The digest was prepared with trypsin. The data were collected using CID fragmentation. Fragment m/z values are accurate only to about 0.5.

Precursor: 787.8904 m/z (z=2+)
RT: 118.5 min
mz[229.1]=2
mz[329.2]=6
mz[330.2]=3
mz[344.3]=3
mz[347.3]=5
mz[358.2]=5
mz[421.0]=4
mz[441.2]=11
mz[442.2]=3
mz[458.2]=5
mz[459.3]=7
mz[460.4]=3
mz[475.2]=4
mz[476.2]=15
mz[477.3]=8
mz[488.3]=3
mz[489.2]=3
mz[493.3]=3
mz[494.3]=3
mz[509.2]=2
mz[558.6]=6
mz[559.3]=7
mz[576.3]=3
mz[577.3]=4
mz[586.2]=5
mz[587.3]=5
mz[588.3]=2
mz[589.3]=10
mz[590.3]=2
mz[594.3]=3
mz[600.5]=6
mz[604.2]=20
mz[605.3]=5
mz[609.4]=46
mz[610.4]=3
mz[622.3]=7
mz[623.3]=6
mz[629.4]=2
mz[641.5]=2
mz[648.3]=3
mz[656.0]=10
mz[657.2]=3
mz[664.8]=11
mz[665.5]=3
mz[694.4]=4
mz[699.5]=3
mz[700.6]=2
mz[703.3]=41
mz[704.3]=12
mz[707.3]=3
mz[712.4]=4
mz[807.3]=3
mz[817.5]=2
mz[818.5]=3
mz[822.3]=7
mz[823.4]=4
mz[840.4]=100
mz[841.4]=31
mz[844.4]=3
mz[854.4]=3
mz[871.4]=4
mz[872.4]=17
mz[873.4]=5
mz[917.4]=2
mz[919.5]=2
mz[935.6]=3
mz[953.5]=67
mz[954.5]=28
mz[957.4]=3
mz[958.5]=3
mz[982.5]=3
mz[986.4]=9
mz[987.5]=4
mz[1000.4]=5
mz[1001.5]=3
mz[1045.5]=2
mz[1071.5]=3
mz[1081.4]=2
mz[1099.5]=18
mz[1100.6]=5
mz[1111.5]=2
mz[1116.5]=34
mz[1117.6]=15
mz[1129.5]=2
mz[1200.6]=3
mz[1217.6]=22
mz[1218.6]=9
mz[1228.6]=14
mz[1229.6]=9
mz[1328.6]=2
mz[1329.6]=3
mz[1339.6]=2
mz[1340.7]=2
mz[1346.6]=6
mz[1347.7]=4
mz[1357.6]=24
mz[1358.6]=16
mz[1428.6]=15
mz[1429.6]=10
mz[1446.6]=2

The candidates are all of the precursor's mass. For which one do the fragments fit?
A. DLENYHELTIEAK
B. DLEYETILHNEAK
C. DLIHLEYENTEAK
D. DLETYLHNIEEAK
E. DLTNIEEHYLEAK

Answer: D (DLETYLHNIEEAK). In terms of matched b and y ions, the counts are 11 for A, 9 for B, 7 for C, 24 for D and 11 for E.

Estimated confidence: 99%
Labelled peaks: {"229.1": "b2", "329.2": "y3-18", "347.3": "y3", "358.2": "b3", "441.2": "b4-18", "442.2": "b4-18 13C", "458.2": "y4-18", "476.2": "y4", "589.3": "y5", "590.3": "y5 13C", "594.3": "a5", "604.2": "b5-18", "605.3": "b5-18 13C", "609.4": "y10^2", "622.3": "b5", "664.8": "y11-18^2", "703.3": "y6", "704.3": "y6 13C", "822.3": "y7-18", "840.4": "y7", "841.4": "y7 13C", "844.4": "a7", "854.4": "b7-18", "872.4": "b7", "873.4": "b7 13C", "935.6": "y8-18", "953.5": "y8", "954.5": "y8 13C", "958.5": "a8", "986.4": "b8", "987.5": "b8 13C", "1071.5": "a9", "1081.4": "b9-18", "1099.5": "b9", "1100.6": "b9 13C", "1116.5": "y9", "1117.6": "y9 13C", "1217.6": "y10", "1218.6": "y10 13C", "1228.6": "b10", "1229.6": "b10 13C", "1328.6": "y11-18", "1339.6": "b11-18", "1340.7": "b11-17", "1346.6": "y11", "1347.7": "y11 13C", "1357.6": "b11", "1358.6": "b11 13C", "1428.6": "b12", "1429.6": "b12 13C"}